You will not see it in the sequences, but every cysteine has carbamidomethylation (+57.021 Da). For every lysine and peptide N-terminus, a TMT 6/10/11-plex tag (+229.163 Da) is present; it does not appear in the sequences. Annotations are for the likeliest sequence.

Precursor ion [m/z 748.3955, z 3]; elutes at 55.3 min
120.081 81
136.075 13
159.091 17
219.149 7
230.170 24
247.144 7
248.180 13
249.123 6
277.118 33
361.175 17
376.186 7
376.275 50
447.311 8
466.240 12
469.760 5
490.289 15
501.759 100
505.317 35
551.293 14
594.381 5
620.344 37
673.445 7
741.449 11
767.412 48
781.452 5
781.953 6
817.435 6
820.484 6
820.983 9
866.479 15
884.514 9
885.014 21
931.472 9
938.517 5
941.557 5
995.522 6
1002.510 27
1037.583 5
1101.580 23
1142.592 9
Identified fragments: y1 +K at 376.28 | y2 +E at 505.32 | y3 +D at 620.34 | y4 +F at 767.41 | y5 +V at 866.48 | y6 +E at 995.52 | y7 +F at 1142.59 | b2 +IM[Oxidation] at 490.29 | b5 +PTE at 817.44 | b6 +N at 931.47 | b7 +A at 1002.51 | b8 +V at 1101.58 | b7-CH4SO at 938.52 | b8-CH4SO at 1037.58 | VF-CO internal at 219.15 | VF internal at 247.14 | FE-CO internal at 249.12 | FE internal at 277.12 | VFE internal at 376.19 | imm(F) at 120.08 | tag ion at 230.17
Assignment: IM[Oxidation]PTENAVFEVFDEK, probability 0.99
Modifications: oxidation on M2 | Mass error: +2.2 ppm | Bonds covered: 11 of 14 | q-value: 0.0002

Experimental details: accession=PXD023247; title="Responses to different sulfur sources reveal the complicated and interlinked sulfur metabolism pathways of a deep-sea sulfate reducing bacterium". The origin of the sample is Oceanidesulfovibrio marinus. Recorded for this sample: run type: fraction series; strain: CS1; material: cells. Enzyme: trypsin. The fragmentation method was HCD, and the measurements were made on Q Exactive Plus.